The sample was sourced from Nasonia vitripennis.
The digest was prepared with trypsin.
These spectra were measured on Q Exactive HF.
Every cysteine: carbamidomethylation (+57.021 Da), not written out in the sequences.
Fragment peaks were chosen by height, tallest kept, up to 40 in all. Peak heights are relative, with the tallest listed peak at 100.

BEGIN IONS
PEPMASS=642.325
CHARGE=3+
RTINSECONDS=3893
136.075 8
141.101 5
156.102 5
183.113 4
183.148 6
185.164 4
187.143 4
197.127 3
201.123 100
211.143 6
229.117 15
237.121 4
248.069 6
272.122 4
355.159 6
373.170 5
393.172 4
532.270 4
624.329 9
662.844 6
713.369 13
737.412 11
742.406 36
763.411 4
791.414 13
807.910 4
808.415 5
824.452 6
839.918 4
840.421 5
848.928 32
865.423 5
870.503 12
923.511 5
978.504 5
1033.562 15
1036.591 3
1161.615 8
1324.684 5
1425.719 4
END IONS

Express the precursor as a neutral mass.
1923.953 Da [(m/z − 1.00728) × 3].

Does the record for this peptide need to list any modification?
No, there is none to report.

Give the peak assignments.
| m/z | ion |
|---|---|
| 136.075 | Imm-Y |
| 183.148 | PI-CO internal |
| 201.123 | a2 |
| 211.143 | PI internal |
| 229.117 | b2 |
| 272.122 | DGV internal |
| 373.170 | DGVT internal |
| 393.172 | TYQ internal |
| 532.270 | y4 |
| 662.844 | y10²⁺ |
| 713.369 | y11²⁺ |
| 742.406 | y6 |
| 791.414 | y13²⁺ |
| 839.918 | y14-H2O²⁺ |
| 840.421 | y14-NH3²⁺ |
| 848.928 | y14²⁺ |
| 870.503 | y7 |
| 1033.562 | y8 |
| 1161.615 | y9 |
| 1324.684 | y10 |
| 1425.719 | y11 |

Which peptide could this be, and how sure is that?
1. DIDGVTYQYKPIRDEL	firm, 99%
Further peaks fit a co-eluting peptide: SCLVSLGYSIGK, charge 2, m/z 642.34; its peaks: b2 248.069, y6 624.329, y7 737.412, y8 824.452, y9 923.511